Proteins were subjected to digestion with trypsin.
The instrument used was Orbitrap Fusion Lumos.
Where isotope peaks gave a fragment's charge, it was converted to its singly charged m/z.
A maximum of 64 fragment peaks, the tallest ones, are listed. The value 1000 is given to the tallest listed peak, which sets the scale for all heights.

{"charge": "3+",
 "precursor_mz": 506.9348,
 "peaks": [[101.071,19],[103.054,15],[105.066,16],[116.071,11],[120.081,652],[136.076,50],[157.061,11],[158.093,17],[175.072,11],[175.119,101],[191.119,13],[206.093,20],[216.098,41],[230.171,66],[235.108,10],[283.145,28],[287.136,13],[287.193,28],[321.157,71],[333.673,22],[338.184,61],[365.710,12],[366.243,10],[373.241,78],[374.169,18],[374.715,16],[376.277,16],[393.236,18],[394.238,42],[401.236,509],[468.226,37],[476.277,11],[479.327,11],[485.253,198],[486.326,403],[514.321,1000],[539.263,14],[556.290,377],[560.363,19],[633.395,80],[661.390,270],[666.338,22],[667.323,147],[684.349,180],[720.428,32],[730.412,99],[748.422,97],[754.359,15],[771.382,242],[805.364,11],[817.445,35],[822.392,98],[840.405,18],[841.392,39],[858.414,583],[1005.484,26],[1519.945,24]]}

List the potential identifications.
[TMT6plex]-GNLFSSQAFYR, 0.99

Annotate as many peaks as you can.
imm(Q): 101.07
imm(F): 120.08
imm(Y): 136.08
int. SS-18: 157.06
y1-17: 158.09
int. SS: 175.07
y1: 175.12
int. SQ: 216.10
cleaved tag: 230.17
int. FS: 235.11
int. SQA: 287.14
b1: 287.19
y2-17: 321.16
y2: 338.18
a2: 373.24
int. SSQA: 374.17
b2: 401.24
y3-17: 468.23
y3: 485.25
a3: 486.33
b3: 514.32
y4-17: 539.26
y4: 556.29
a4: 633.40
b4: 661.39
y5-17: 667.32
y5: 684.35
a5: 720.43
b5-18: 730.41
b5: 748.42
y6-17: 754.36
y6: 771.38
b6-18: 817.45
y7-18: 840.41
y7-17: 841.39
y7: 858.41
y8: 1005.48